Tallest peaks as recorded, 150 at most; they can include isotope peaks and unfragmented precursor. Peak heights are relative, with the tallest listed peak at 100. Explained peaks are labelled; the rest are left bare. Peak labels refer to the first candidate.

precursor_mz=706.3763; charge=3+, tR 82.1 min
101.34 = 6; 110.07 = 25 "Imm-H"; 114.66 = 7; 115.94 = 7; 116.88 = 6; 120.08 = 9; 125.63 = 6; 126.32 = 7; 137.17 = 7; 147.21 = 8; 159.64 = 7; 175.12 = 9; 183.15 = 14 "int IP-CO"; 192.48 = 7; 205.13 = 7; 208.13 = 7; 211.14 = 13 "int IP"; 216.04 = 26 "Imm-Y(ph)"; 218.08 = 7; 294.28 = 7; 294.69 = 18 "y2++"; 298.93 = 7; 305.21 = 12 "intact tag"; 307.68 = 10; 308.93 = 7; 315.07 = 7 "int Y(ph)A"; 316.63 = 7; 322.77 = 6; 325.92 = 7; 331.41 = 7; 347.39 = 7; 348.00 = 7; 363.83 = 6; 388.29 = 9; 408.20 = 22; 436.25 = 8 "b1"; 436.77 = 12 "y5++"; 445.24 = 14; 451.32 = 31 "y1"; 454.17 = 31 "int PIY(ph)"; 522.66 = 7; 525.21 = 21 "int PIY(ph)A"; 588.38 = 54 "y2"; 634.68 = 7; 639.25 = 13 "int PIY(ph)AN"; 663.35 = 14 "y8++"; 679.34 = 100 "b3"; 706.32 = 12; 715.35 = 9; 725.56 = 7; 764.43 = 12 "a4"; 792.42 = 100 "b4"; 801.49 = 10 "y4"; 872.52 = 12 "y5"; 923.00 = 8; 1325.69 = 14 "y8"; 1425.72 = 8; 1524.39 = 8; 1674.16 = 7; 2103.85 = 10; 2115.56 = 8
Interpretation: (tmtpro)-MQDIPIY(ph)ANVHK(tmtpro) (confidence 99%)
Explained intensity: 63%
Species: Homo sapiens
Measured neutral mass: 2116.107 Da
Order taken from the database: Q2-D3, P5-Y7, N9-V10

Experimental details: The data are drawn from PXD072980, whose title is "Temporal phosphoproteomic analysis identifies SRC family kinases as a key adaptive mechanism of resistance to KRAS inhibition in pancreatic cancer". Species of origin: Homo sapiens. Conditions of this sample: strain: SU.86.86; material: pancreatic cancer cells. Digestion protease: trypsin. The fragmentation method was HCD, and the measurements were made on Orbitrap Exploris 480.